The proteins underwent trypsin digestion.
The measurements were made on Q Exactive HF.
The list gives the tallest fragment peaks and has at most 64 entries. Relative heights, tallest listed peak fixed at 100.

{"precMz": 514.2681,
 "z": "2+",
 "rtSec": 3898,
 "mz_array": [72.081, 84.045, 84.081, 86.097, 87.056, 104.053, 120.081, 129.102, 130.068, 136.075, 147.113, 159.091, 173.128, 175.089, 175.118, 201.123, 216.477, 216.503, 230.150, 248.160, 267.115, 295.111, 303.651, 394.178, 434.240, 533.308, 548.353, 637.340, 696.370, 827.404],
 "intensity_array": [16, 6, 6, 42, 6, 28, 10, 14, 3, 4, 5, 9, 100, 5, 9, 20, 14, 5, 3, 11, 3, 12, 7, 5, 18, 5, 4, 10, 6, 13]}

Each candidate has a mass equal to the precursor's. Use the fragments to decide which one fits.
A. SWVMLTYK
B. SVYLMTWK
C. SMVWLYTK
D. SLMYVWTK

Choice D (SLMYVWTK). Matched ions (b and y): 1 for A, 2 for B, 2 for C and 7 for D.

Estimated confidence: 0.99
Fragment assignments:
  173.128 a2
  86.097 L/I immonium
  104.053 M immonium
  201.123 b2
  434.240 y3
  72.081 V immonium
  129.102 y1-H2O
  827.404 y6
  295.111 internal MY
  248.160 y2
  159.091 W immonium
  84.081 K-NH3 immonium
  696.370 y5
  533.308 y4
  394.178 internal MYV
  147.113 y1
  136.075 Y immonium
  267.115 internal MY-CO
  230.150 y2-H2O